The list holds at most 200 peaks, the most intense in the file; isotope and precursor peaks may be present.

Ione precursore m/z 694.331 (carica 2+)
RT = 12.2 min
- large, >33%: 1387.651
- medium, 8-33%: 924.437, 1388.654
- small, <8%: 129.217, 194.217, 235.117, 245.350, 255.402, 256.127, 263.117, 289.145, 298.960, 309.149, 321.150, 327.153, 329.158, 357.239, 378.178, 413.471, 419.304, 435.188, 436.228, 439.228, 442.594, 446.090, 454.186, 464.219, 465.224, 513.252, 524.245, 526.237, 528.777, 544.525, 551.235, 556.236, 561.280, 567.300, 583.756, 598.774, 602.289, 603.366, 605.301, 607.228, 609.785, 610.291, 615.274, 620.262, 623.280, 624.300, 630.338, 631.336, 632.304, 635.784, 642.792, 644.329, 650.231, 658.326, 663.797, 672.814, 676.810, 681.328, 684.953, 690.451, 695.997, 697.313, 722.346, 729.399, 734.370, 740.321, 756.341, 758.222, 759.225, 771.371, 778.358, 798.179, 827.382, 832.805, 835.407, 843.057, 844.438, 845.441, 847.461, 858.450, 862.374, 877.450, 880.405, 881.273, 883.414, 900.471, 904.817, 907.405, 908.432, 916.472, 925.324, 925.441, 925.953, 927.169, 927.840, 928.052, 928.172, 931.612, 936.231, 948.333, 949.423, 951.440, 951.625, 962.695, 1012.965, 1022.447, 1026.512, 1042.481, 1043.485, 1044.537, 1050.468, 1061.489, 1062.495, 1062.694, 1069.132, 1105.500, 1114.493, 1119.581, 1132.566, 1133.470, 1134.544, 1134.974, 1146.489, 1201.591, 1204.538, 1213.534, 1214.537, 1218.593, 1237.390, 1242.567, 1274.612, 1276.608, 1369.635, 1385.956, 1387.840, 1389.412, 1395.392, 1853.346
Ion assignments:
- y3, 439.228
- y6, 756.341
- y7, 827.382
- y8, 924.437
- y9, 1061.489
- y11^2, 602.289
- y12, 1274.612
- b3, 256.127
- b5, 464.219
- b6, 561.280
- b7, 632.304
- b10, 949.423
- b11, 1050.468
- b12, 1213.534
- y2-NH3, 321.150
- y8-NH3, 907.405
- y9-H2O, 1043.485
- b4-H2O, 309.149
- a5, 436.228
- p, 1387.651
- b5 iso1, 465.224
- y8 iso1, 925.441
- y9 iso1, 1062.495
- b12 iso1, 1214.537
- p iso1, 1388.654
Candidate: [+42.0106]-AAAAHPATTDTYR
ID confidence: 90%
Chemical formula: C59H90N18O21
Theoretical neutral mass: 1386.6528 Da
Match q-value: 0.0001
Protein match: Orotidine 5'-phosphate decarboxylase (PDIGIT_LOCUS9433, A0A9W4XWN9)
Position in protein: 2-14
Order not shown by the fragments: T8-D10

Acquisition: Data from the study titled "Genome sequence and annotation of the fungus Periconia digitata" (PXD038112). The sample originates from Periconia digitata. Experimental condition: strain: Y3 (CNCM I-4278); material: mycelium. The protease here was trypsin. Data acquired on timsTOF Pro.